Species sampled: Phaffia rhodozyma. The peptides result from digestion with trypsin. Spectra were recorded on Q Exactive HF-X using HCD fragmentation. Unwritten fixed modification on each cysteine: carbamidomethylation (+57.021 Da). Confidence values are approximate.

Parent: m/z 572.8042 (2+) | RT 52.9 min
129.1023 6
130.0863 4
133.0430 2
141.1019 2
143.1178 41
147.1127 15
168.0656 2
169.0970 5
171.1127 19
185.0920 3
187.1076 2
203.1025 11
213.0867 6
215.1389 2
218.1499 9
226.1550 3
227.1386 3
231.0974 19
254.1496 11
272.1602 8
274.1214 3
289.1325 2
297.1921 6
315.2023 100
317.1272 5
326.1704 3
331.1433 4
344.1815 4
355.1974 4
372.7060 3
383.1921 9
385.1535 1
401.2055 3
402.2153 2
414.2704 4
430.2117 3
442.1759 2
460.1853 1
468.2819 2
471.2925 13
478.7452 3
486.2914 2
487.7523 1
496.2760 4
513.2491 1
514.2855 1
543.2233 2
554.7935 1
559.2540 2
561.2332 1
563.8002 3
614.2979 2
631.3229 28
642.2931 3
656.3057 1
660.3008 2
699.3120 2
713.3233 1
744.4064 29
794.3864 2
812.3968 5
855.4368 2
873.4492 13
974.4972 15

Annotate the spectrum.
  147.1127 y1
  218.1499 y2
  315.2023 y3
  414.2704 y4
  471.2925 y5
  631.3229 y6
  744.4064 y7
  372.7060 y7++
  873.4492 y8
  974.4972 y9
  487.7523 y9++
  171.1127 b2
  272.1602 b3
  401.2055 b4
  514.2855 b5
  129.1023 y1-H2O
  130.0863 y1-NH3
  297.1921 y3-H2O
  614.2979 y6-NH3
  855.4368 y8-H2O
  478.7452 y9-H2O++
  254.1496 b3-H2O
  383.1921 b4-H2O
  496.2760 b5-H2O
  656.3057 b6-H2O
  713.3233 b7-H2O
  812.3968 b8-H2O
  143.1178 a2
  486.2914 a5
  563.8002 p-H2O++
  141.1019 int(PA-CO)
  169.0970 int(PA)
  203.1025 int(TE-CO)
  213.0867 int(TE-H2O)
  215.1389 int(LT)
  231.0974 int(TE)
  274.1214 int(LC)
  317.1272 int(CGV)
  326.1704 int(LTE-H2O)
  331.1433 int(LCG)
  344.1815 int(LTE)
  430.2117 int(LCGV)
  460.1853 int(ELCG)
  133.0430 immonium C(cam)

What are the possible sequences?
1) GLTELCGVPAK, probability 99%

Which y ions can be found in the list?
y1, y2, y3, y4, y5, y6, y7, y8 and y9.

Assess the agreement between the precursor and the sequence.
Theory gives m/z 572.8052; the error is then -1.7 ppm.

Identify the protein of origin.
serine C-palmitoyltransferase (A0A0F7SQL4), residues 330 to 340.